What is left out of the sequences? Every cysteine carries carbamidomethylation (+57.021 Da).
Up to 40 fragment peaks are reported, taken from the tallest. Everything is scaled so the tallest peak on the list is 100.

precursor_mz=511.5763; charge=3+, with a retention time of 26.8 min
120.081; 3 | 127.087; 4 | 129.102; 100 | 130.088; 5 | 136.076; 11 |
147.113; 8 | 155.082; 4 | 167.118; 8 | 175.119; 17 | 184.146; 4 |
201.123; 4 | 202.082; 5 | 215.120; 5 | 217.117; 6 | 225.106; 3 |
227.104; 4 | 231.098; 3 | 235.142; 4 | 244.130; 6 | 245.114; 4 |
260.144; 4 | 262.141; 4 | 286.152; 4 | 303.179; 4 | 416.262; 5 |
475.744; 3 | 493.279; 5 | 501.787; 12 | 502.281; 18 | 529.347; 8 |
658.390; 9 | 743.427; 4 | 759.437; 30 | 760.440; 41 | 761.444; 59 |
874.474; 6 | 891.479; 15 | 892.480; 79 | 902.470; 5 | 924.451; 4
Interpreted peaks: 129.10 is y1-H2O; 130.09 is y1-NH3; 136.08 is imm(Y); 147.11 is y1; 202.08 is b2
Proposed sequence: SNNVYGPHQYPEK
ID confidence: 0.60

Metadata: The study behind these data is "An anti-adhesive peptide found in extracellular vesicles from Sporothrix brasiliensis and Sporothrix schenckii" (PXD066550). The origin of the sample is Sporothrix sp. Proteins were subjected to digestion with trypsin. Acquired on Orbitrap Exploris 480 with HCD.